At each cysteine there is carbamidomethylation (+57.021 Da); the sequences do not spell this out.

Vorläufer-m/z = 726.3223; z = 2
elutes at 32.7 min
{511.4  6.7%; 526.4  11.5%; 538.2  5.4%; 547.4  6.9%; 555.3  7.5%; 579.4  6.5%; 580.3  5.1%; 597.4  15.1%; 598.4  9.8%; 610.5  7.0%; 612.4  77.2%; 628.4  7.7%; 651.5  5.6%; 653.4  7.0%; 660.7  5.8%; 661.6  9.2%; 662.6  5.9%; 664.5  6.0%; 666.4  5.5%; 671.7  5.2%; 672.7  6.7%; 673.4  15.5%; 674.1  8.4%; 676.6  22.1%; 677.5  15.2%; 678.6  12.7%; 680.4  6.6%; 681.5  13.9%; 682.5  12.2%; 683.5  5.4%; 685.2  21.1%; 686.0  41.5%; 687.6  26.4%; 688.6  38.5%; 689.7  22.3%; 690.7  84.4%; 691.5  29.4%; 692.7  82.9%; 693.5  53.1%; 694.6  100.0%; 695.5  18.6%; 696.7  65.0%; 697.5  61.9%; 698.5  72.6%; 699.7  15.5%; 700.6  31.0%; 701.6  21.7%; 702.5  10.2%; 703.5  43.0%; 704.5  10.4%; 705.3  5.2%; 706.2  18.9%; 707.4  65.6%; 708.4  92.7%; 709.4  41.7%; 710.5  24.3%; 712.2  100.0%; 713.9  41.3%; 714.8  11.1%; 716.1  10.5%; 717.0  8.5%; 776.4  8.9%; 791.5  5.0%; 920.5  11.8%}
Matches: unidentified

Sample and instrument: This sample is of Homo sapiens origin. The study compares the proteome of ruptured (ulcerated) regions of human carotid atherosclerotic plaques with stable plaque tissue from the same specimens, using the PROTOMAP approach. Sample details: material: carotid atherosclerotic plaque tissue; clinical group: carotid atherosclerosis; method: SDS-PAGE in-gel tryptic digest, label-free LC-MS/MS; fraction: gel band 1. The protein sample was treated with trypsin for digestion. Fragmented using CID. Fragments were measured at unit resolution, so match them within 0.5 m/z.